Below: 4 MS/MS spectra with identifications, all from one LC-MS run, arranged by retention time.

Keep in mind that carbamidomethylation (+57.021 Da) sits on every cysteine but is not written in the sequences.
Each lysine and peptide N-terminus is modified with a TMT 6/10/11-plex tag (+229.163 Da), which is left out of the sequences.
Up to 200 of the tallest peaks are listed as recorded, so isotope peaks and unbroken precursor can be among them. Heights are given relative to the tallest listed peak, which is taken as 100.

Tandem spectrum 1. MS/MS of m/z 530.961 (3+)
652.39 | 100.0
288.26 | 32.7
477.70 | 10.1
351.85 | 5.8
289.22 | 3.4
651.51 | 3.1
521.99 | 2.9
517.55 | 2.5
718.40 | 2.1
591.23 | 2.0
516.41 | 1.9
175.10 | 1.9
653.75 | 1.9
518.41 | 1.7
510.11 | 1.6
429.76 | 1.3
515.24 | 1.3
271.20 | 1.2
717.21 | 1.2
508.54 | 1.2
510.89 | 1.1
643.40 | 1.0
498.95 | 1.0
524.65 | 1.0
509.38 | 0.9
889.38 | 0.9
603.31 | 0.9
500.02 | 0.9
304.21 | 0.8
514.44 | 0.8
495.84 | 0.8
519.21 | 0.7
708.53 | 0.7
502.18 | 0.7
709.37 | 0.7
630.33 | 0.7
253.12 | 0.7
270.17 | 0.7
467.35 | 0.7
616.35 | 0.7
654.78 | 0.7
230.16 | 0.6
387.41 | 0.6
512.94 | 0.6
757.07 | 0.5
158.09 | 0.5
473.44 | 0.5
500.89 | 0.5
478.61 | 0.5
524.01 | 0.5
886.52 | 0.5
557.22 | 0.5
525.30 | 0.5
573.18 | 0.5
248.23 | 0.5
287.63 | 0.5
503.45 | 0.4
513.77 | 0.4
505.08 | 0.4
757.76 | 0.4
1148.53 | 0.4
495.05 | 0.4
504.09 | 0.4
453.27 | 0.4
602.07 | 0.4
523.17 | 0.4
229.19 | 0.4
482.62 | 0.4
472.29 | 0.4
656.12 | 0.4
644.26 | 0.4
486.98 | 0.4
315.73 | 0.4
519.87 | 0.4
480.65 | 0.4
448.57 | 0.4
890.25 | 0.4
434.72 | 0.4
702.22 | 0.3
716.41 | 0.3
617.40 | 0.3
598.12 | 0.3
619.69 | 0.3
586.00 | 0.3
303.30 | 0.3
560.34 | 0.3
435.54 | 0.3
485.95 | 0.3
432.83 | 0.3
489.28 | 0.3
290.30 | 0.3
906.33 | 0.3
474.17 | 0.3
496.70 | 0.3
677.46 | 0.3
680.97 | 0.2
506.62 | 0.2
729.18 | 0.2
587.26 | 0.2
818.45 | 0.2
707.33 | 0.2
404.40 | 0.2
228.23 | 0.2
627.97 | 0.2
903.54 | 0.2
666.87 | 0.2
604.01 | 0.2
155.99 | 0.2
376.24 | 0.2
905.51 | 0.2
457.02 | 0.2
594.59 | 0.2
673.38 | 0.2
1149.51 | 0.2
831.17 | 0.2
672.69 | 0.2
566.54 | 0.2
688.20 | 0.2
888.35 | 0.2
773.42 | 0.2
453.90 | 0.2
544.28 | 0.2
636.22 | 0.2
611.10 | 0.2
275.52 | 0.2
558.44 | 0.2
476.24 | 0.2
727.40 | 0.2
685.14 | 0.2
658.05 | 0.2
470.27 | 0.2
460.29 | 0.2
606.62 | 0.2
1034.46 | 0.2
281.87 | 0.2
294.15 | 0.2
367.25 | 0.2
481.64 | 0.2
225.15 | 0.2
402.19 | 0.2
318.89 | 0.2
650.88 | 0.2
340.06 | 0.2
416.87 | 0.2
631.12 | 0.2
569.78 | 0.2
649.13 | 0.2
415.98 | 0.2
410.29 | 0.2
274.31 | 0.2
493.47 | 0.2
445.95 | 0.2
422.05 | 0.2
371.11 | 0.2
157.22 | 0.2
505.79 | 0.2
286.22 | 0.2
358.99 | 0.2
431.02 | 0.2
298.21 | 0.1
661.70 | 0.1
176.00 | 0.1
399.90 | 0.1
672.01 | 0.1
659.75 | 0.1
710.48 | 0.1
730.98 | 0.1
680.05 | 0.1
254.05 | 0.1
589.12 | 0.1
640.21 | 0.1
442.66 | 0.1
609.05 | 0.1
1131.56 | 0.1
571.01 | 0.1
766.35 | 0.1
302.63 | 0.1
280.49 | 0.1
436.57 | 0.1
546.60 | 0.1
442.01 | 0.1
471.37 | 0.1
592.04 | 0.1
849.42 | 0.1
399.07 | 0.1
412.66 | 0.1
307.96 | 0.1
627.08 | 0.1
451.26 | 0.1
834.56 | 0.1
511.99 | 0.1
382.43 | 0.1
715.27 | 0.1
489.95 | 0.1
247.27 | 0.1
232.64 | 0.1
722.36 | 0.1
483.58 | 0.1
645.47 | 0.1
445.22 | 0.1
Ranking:
1. KDACTPGDIR [90%]
Protein's organism: Paratrimastix pyriformis
Precursor neutral mass: 1589.861 Da
Ion assignments: {"288.26": "y2", "351.85": "b2²⁺", "517.55": "b5²⁺", "652.39": "b8²⁺"}

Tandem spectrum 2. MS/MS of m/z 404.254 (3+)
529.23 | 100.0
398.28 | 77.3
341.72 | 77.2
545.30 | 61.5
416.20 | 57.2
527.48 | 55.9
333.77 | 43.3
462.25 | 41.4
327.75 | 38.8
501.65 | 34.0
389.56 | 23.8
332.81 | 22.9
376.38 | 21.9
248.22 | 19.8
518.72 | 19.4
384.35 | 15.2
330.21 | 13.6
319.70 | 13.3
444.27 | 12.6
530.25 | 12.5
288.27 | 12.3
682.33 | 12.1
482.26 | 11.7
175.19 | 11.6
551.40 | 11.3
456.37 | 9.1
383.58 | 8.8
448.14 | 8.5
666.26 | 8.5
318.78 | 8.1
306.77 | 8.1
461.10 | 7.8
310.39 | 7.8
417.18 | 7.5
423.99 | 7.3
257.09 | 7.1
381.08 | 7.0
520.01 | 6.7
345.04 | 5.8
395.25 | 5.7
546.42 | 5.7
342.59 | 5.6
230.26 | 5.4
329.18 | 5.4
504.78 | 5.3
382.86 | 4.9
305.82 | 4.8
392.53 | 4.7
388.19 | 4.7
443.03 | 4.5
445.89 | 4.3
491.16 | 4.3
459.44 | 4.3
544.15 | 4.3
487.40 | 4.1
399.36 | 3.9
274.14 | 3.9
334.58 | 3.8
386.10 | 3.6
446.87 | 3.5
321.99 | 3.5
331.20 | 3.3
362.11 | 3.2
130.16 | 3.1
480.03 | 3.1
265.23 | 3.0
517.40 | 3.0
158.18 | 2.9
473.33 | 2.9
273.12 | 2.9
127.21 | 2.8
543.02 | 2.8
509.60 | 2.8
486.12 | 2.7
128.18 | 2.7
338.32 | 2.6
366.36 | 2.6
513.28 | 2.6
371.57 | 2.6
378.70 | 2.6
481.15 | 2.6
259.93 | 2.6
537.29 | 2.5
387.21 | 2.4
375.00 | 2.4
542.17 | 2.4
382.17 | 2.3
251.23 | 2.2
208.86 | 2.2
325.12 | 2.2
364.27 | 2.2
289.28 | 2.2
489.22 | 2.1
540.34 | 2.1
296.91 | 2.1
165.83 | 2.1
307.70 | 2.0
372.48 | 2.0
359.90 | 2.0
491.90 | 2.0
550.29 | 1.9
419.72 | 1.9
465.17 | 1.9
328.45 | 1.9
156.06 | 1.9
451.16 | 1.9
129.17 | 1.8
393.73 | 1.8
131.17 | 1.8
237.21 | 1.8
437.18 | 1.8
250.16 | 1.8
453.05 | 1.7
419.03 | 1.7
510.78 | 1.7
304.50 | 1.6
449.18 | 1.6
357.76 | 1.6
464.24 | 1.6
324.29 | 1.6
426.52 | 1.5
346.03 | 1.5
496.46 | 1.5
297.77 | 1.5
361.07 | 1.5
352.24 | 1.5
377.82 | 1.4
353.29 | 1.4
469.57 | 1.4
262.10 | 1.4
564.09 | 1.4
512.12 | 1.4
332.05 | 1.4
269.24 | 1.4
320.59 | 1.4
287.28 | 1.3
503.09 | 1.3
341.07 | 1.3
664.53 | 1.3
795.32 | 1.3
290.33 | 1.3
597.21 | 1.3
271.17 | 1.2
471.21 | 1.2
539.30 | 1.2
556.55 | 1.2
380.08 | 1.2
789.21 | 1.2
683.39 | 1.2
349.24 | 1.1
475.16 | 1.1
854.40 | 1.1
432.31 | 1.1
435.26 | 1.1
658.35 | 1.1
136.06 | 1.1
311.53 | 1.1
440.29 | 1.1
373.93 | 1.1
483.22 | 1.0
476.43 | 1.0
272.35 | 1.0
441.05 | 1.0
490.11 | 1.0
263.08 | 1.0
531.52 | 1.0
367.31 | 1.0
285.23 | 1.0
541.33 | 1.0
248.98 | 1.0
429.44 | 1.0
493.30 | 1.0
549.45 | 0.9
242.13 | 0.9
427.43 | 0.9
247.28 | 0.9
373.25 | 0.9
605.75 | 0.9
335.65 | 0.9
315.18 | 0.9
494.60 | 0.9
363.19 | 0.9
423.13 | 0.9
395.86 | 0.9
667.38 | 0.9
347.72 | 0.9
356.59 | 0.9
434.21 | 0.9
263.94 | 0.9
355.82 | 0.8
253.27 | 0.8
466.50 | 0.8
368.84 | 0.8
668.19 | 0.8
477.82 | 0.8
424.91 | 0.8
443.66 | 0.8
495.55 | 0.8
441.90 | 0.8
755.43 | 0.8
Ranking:
1. TLTHLQIR [99%]
Precursor neutral mass: 1209.740 Da
Ion assignments: {"175.19": "y1", "332.81": "b4-H2O²⁺", "333.77": "y5²⁺", "341.72": "b4²⁺", "384.35": "y6²⁺", "416.20": "y3", "417.18": "y3 iso1", "444.27": "b2", "462.25": "b6²⁺", "518.72": "b7²⁺", "529.23": "y4", "530.25": "y4 iso1", "545.30": "b3", "546.42": "b3 iso1", "666.26": "y5", "667.38": "y5 iso1", "682.33": "b4", "683.39": "b4 iso1"}

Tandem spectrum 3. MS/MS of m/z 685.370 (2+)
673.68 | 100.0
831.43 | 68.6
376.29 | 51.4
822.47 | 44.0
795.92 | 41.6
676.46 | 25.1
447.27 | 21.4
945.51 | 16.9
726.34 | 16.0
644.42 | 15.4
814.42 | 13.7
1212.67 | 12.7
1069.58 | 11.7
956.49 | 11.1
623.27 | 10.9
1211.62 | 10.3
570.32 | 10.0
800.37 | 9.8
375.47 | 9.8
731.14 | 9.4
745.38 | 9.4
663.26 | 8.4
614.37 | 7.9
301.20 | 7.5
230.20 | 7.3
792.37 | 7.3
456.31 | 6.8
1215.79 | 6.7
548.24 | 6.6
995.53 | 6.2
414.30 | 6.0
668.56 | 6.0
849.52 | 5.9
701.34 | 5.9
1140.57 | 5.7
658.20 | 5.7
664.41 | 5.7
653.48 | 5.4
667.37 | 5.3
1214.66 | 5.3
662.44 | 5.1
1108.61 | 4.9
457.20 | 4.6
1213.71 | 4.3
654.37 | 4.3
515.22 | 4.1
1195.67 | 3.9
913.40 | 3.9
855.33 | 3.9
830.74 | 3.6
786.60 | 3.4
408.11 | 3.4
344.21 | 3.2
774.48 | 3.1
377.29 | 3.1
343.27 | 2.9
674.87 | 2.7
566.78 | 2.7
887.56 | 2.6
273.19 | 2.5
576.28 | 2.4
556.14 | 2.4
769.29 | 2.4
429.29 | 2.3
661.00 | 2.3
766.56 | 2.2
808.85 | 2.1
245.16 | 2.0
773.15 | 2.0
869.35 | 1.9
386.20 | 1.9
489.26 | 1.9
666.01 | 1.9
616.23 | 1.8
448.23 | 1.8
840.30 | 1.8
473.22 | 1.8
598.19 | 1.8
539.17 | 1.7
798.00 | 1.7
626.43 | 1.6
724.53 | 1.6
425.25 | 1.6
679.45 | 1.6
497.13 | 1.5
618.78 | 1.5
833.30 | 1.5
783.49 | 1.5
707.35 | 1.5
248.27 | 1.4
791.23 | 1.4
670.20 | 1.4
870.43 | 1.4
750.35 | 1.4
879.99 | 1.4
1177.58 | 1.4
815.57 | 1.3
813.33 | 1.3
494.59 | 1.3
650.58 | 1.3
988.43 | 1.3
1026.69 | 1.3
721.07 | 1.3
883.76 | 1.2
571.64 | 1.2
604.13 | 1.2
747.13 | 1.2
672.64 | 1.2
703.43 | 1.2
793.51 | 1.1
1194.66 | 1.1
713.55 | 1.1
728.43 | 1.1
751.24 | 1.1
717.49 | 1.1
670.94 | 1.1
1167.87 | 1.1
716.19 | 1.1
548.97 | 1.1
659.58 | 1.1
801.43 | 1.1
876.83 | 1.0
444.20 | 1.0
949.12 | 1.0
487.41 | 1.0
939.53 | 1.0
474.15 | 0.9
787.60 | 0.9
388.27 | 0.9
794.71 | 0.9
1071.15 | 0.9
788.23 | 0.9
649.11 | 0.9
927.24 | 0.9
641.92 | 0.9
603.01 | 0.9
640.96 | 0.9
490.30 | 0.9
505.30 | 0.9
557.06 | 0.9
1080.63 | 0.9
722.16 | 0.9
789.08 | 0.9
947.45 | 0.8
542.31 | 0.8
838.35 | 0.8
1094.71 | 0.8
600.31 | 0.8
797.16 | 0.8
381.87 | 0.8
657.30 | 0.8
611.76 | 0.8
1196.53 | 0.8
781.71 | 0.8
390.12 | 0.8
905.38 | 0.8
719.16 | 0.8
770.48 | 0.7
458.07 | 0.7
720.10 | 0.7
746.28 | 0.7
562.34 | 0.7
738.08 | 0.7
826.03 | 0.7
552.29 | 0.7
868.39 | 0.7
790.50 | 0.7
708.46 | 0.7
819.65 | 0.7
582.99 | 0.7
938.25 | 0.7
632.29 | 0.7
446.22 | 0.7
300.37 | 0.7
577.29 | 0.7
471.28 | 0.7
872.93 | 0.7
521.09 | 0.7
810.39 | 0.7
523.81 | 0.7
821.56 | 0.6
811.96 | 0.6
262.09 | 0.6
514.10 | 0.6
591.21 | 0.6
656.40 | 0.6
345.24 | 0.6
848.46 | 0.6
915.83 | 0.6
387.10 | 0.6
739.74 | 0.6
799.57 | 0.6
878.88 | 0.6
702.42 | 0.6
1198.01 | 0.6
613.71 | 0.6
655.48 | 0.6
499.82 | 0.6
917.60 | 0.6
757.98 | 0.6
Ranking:
1. ALTEGLMYSR [99%]
Protein's organism: Paratrimastix pyriformis
Precursor neutral mass: 1368.725 Da
Ion assignments: {"273.19": "a1", "301.20": "b1", "408.11": "y3-NH3", "414.30": "b2", "515.22": "b3", "556.14": "y4", "557.06": "y4 iso1", "644.42": "b4", "676.46": "precursor-H2O²⁺", "701.34": "b5", "702.42": "b5 iso1", "726.34": "y6", "814.42": "b6", "815.57": "b6 iso1", "855.33": "y7", "945.51": "b7", "956.49": "y8", "1069.58": "y9", "1108.61": "b8", "1195.67": "b9", "1196.53": "b9 iso1"}

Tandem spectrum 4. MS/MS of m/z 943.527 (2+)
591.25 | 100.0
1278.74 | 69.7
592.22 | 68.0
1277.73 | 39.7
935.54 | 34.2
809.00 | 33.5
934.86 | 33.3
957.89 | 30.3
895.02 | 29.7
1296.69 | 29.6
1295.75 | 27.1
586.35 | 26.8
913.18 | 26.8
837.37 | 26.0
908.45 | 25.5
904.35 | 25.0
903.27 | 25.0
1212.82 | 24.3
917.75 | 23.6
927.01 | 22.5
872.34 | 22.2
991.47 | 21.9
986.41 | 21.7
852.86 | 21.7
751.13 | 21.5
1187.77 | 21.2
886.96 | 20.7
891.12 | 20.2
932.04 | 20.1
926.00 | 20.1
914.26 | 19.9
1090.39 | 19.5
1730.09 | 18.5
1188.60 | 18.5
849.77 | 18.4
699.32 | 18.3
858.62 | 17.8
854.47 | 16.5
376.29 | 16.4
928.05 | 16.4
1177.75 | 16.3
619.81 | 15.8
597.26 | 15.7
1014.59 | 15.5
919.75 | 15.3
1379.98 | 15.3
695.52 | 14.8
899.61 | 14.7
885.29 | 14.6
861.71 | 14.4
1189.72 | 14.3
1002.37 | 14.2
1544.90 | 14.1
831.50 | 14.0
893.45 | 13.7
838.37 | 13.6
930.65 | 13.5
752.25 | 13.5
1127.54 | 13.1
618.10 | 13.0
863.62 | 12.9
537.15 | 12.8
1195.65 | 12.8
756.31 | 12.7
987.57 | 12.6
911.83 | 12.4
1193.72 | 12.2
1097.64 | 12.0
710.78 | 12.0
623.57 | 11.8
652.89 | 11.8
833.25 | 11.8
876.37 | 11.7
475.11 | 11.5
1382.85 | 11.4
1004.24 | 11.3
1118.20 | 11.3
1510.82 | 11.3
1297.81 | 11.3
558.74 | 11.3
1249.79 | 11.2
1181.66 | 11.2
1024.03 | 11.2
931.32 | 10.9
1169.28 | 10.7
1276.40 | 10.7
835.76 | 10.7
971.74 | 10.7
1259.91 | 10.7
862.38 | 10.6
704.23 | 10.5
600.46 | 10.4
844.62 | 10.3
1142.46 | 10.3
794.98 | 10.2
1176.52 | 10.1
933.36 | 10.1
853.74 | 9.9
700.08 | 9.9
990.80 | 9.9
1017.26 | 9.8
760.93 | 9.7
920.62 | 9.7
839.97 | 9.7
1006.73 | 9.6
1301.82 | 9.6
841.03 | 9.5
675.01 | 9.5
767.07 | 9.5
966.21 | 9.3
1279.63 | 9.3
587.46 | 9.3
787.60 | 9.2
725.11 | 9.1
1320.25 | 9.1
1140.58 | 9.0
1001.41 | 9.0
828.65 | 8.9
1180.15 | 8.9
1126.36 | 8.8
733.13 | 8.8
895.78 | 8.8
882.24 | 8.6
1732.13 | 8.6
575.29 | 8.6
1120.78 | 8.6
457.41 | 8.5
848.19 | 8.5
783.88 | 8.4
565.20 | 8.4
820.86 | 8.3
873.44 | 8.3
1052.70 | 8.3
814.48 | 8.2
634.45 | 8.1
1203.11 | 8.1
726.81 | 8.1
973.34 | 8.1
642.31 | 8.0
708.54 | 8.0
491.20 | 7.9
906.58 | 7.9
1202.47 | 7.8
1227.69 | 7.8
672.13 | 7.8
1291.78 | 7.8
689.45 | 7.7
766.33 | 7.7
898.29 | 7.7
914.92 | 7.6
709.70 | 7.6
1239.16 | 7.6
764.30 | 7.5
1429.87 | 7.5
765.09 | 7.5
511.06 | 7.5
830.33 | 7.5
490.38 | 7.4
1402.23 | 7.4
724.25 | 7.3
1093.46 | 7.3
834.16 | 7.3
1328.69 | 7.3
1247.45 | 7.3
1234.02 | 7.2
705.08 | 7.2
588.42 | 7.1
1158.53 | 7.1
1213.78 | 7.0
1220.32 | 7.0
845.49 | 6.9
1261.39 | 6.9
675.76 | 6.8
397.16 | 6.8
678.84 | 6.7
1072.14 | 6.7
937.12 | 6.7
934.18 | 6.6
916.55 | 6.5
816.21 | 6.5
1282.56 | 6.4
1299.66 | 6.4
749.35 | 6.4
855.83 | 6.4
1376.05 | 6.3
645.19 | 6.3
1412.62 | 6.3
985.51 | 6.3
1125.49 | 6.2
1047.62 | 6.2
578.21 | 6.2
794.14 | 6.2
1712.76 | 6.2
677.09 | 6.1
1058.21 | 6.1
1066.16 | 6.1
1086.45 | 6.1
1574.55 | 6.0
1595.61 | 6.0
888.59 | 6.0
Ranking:
1. LNELWEYSFVK [90%]
Precursor neutral mass: 1885.039 Da
Ion assignments: {"376.29": "y1", "457.41": "b2 or y2-H2O", "586.35": "b3", "587.46": "b3 iso1", "699.32": "b4", "872.34": "y5", "873.44": "y5 iso1", "934.86": "precursor-H2O²⁺", "1001.41": "y6", "1014.59": "b6", "1177.75": "b7", "1187.77": "y7", "1188.60": "y7 iso1", "1429.87": "y9", "1510.82": "b10"}

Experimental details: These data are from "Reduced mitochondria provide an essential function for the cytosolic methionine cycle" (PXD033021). The sample was sourced from Paratrimastix pyriformis. Recorded for this sample: material: cells; tmt channels: differential centrifugation subcellular fractions (LOPIT). Cleaved with trypsin. Data were collected with CID fragmentation on Orbitrap Fusion. Expect fragment mass errors of up to 0.5 m/z.